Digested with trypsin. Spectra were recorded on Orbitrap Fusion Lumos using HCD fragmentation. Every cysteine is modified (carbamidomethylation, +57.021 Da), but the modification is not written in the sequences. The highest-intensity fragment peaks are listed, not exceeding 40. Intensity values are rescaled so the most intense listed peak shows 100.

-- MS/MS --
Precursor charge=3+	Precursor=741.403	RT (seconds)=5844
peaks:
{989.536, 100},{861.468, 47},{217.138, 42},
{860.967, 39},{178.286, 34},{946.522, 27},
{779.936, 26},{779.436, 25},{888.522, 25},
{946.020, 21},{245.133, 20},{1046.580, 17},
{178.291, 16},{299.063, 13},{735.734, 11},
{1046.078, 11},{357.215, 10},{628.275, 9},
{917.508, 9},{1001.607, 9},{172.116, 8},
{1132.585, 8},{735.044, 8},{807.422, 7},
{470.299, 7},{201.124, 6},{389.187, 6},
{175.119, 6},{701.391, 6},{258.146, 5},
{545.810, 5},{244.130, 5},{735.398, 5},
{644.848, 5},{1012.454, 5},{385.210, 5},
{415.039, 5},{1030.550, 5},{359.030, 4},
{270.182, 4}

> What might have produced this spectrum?
MLSGLYGVLRPLDLMQPYR
Est. probability: 0.99

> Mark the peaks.
989.536	y17 2+
861.468	y14 2+ M+1
217.138	a2
860.967	y14 2+
946.522	y16 2+ M+1
779.936	y13 2+ M+1
779.436	y13 2+
946.020	y16 2+
245.133	b2
1046.580	y18 2+ M+1
735.734	p-NH3 3+
1046.078	y18 2+
917.508	y15 2+
1132.585	y9
807.422	y6
201.124	int(LS)
389.187	b4
175.119	y1
701.391	y11 2+
258.146	int(LSG)
545.810	b10 2+
735.398	p-H2O 3+
644.848	y10 2+
270.182	int(GVL)

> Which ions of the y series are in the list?
y1, y6, y9, y10, y11, y13, y14, y15, y16, y17 and y18.

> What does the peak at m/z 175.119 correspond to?
The peak at m/z 175.119 belongs to y1, i.e. the last residue (R), charge 1+.